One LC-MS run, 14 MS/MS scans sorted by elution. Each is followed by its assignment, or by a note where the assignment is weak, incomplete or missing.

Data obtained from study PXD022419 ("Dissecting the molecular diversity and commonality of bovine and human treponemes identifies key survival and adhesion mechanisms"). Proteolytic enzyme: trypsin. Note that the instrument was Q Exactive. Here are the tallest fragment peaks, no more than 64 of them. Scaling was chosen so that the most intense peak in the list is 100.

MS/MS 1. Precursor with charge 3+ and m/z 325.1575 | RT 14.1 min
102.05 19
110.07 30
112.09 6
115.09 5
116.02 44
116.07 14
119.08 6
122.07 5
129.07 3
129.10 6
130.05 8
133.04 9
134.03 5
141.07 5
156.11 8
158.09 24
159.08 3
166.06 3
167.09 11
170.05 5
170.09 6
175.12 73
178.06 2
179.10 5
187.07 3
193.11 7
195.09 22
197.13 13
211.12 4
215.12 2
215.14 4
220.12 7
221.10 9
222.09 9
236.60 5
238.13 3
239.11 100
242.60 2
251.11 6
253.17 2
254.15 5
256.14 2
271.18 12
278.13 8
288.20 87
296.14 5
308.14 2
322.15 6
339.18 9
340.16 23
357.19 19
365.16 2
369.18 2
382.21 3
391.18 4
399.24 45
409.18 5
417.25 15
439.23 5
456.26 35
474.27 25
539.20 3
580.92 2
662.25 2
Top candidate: no peptide assigned

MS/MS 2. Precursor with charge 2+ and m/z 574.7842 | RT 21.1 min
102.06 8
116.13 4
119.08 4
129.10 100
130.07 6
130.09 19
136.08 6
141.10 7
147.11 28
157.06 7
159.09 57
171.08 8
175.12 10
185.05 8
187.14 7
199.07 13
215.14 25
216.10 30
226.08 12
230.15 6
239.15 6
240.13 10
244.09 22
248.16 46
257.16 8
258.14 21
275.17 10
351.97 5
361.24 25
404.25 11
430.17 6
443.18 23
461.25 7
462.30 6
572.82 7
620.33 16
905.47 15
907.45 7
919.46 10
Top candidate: NEWVSEKEK
Probability correct: 85%
Identified fragments:
m/z 102.06: Imm-E
m/z 129.10: y1-H2O
m/z 130.09: y1-NH3
m/z 147.11: y1
m/z 159.09: Imm-W
m/z 216.10: a2
m/z 226.08: b2-H2O
m/z 244.09: b2
m/z 258.14: y2-H2O
m/z 404.25: y3
m/z 430.17: b3
m/z 620.33: y5
m/z 905.47: y7

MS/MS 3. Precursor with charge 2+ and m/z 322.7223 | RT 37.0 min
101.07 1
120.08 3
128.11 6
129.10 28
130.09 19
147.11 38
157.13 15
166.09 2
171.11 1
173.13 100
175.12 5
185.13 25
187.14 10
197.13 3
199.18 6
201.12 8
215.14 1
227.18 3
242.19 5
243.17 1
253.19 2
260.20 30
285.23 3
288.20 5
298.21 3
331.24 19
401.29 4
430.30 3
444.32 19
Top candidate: none found

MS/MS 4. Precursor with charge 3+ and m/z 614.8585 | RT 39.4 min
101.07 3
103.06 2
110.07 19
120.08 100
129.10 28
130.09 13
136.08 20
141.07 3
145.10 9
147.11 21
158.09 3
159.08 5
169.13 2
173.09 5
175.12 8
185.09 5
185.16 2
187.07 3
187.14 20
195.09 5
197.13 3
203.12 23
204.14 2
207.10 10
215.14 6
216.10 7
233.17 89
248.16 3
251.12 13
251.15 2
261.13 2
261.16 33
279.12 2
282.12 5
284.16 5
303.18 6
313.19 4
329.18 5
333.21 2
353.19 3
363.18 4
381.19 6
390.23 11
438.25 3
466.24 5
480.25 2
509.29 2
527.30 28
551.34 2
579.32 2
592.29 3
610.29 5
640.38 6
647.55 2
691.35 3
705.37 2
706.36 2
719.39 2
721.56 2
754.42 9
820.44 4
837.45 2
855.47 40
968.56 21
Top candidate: unassigned
Several fragments fit a peptide of similar m/z: LFITNIHGSVK, 2+, precursor 614.86. Ions: y1 147.11, b2 261.16, y3 333.21, y5 527.30, y6 640.38, y7 754.42, y8 855.47, y9 968.56

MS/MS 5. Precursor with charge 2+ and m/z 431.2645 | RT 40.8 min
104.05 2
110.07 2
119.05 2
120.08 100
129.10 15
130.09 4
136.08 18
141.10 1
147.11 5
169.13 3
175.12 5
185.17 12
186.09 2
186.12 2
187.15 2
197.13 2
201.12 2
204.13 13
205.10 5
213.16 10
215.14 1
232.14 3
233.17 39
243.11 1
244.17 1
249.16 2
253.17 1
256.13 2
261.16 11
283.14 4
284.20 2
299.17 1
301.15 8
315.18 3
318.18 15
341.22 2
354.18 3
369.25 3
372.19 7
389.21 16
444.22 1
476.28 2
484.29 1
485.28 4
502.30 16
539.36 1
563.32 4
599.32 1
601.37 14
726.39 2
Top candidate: FLVLANGK
Probability correct: 98%
Identified fragments:
m/z 120.08: Imm-F
m/z 129.10: y1-H2O
m/z 130.09: y1-NH3
m/z 147.11: y1
m/z 185.17: int LV-CO
m/z 186.09: int AN
m/z 186.12: y2-H2O
m/z 204.13: y2
m/z 213.16: int LV
m/z 233.17: a2
m/z 243.11: int ANG
m/z 261.16: b2
m/z 284.20: int VLA
m/z 299.17: int LAN
m/z 301.15: y3-NH3
m/z 318.18: y3
m/z 372.19: y4-NH3
m/z 389.21: y4
m/z 485.28: y5-NH3
m/z 502.30: y5
m/z 601.37: y6

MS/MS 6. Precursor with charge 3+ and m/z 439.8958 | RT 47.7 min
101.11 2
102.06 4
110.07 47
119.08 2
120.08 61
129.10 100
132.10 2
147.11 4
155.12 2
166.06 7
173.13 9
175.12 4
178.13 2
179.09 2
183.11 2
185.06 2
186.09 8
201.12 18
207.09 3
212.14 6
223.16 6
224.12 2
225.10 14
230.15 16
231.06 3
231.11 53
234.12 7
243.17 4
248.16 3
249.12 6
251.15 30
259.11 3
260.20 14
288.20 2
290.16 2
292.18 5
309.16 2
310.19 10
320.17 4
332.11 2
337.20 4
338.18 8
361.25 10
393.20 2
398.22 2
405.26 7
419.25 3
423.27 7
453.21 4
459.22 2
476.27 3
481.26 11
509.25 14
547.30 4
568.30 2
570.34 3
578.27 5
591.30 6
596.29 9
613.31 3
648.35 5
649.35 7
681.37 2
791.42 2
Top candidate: EFLHSIDDTKL
Probability correct: 95%
Identified fragments:
m/z 101.11: Imm-K
m/z 102.06: a1
m/z 110.07: Imm-H
m/z 120.08: Imm-F
m/z 132.10: y1
m/z 243.17: y2-NH3
m/z 249.12: a2
m/z 259.11: b2-H2O
m/z 260.20: y2
m/z 320.17: int LHS-H2O
m/z 332.11: int DDT
m/z 338.18: int LHS
m/z 361.25: y3
m/z 398.22: int FLH
m/z 453.21: int HSID
m/z 476.27: y4
m/z 509.25: b4-H2O
m/z 591.30: y5
m/z 596.29: b5-H2O
m/z 791.42: y7

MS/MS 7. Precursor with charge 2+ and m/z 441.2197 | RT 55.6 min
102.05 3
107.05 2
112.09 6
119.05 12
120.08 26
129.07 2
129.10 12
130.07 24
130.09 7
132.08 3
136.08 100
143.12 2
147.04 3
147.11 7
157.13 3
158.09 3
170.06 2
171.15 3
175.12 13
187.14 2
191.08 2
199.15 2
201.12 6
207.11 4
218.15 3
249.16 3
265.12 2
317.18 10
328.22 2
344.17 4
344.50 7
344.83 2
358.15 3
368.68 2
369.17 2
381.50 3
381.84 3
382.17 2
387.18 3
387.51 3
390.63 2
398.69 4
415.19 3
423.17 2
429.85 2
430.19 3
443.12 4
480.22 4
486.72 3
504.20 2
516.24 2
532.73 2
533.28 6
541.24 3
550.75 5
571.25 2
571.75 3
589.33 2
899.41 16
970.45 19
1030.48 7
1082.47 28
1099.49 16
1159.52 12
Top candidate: none found

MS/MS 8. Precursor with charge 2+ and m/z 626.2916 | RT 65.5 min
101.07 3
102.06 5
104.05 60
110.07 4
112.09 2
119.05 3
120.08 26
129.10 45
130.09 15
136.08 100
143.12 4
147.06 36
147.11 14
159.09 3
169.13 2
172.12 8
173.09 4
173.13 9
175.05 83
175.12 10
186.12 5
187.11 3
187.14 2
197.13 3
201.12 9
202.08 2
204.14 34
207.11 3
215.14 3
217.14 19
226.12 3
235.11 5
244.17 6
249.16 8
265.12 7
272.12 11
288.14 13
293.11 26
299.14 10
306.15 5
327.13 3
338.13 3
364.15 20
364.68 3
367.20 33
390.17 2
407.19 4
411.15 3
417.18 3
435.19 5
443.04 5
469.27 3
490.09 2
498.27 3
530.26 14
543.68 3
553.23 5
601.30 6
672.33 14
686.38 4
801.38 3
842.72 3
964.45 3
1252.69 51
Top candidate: MVGELSMGQDGK
Probability correct: 55%
Identified fragments:
m/z 101.07: Imm-Q
m/z 102.06: Imm-E
m/z 104.05: Imm-M
m/z 129.10: y1-H2O
m/z 130.09: y1-NH3
m/z 147.11: y1
m/z 186.12: y2-H2O
m/z 187.11: y2-NH3
m/z 204.14: y2
m/z 288.14: b3
m/z 417.18: b4
m/z 530.26: b5
m/z 964.45: y9

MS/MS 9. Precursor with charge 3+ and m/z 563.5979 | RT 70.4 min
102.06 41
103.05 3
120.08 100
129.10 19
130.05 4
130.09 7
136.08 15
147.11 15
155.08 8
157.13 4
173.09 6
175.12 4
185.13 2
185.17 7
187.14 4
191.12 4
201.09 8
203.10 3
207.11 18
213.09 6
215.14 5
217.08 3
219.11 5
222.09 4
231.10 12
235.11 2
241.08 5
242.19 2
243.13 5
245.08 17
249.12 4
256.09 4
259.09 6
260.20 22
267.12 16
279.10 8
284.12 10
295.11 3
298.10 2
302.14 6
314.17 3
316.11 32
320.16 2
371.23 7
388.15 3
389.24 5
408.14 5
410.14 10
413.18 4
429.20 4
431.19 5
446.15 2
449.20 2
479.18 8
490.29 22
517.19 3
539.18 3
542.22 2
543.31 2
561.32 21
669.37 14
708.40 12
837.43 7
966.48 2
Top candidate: no confident match

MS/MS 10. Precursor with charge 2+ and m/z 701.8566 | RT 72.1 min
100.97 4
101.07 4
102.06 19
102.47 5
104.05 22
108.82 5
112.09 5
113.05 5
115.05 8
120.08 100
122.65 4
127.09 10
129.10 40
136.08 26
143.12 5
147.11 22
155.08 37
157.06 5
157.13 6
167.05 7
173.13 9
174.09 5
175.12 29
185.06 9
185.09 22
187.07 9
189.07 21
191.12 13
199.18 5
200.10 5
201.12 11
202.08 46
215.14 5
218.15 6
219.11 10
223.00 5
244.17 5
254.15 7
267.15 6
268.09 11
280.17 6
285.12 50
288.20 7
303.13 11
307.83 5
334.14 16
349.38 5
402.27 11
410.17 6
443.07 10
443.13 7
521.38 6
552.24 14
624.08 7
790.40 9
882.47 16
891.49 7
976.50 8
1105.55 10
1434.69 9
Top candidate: SNTAFAFFDALAK
Probability correct: 90%
Identified fragments:
m/z 120.08: Imm-F
m/z 129.10: y1-H2O
m/z 147.11: y1
m/z 174.09: a2
m/z 185.06: b2-NH3
m/z 201.12: y2-NH3
m/z 202.08: b2
m/z 218.15: y2
m/z 285.12: b3-H2O
m/z 303.13: b3
m/z 334.14: int FDA
m/z 402.27: y4
m/z 410.17: int FFD
m/z 882.47: y8

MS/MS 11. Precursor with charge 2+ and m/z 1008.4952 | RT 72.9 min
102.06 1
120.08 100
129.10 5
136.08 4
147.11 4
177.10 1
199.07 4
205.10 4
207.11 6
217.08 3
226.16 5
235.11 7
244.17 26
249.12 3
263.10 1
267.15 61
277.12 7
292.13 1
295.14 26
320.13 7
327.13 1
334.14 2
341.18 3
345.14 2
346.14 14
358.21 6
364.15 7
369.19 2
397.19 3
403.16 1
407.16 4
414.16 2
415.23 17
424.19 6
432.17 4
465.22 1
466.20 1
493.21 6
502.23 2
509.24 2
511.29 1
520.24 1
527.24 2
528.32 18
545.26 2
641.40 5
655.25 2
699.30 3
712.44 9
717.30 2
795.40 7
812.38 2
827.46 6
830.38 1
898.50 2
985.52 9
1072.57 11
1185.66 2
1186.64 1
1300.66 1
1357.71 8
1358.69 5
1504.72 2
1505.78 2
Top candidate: no reliable match

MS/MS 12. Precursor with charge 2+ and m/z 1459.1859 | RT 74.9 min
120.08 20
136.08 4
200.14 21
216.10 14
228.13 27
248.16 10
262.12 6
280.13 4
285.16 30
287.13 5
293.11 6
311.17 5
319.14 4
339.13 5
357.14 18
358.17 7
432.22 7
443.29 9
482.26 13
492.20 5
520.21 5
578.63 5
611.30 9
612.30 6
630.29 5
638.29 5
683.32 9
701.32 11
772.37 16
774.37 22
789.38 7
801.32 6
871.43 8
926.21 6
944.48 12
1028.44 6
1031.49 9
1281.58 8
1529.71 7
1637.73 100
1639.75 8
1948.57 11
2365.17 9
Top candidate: no peptide assigned
Several fragments fit a peptide of similar m/z: NLGFNTAAVLYDPGSDYSSGLYESFTK, 2+, precursor 1458.69. Ions: b2 228.13, y2 248.16, b3 285.16, b4 432.22, y4 482.26, y5 611.30, y6 774.37, y8 944.48, y15 1637.73

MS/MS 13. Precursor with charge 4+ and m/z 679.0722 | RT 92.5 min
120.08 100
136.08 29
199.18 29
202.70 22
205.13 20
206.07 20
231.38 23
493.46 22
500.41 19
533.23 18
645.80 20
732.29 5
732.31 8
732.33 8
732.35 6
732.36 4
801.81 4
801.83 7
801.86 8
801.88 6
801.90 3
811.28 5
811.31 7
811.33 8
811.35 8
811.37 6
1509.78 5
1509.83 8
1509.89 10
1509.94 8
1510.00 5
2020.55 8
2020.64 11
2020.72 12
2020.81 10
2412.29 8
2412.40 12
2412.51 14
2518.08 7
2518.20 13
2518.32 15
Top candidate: unidentified

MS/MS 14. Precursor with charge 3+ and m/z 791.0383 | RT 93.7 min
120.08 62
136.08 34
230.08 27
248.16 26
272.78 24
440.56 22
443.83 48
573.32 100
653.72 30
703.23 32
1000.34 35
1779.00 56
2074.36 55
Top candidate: DNNAWATFMDIINEYPESLK
Probability correct: 60%
Identified fragments:
m/z 120.08: Imm-F
m/z 136.08: Imm-Y
m/z 230.08: b2
m/z 573.32: y5